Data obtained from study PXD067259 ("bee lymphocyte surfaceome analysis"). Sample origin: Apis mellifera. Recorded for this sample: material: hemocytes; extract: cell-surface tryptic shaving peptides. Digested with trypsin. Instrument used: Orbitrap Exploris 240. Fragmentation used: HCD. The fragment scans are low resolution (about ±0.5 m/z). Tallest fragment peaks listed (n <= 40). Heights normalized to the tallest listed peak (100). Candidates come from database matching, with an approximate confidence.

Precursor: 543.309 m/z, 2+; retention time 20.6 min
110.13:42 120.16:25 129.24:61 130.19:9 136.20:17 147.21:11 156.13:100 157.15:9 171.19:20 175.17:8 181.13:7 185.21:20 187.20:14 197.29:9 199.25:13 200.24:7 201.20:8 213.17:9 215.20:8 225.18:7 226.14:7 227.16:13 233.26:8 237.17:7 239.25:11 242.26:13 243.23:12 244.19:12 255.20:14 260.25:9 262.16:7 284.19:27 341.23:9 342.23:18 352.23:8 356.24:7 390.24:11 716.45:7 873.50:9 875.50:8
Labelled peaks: 110.13 = Imm-H, 120.16 = Imm-F, 156.13 = y1, 225.18 = b2-NH3, 237.17 = y2-H2O, 242.26 = b2, 255.20 = y2, 342.23 = y3 or a3, 352.23 = b3-H2O
Top candidate: KLQNFISVH
Conf.: 0.99
Elemental formula: C50H80N14O13 | Calculated monoisotopic mass: 1084.6029 Da | Bonds covered: 3 of 8 | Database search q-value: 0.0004 | Organism: Apis mellifera | Peptide ends: one end was not made by the enzyme | Order taken from the database: K1-L2, Q3-S7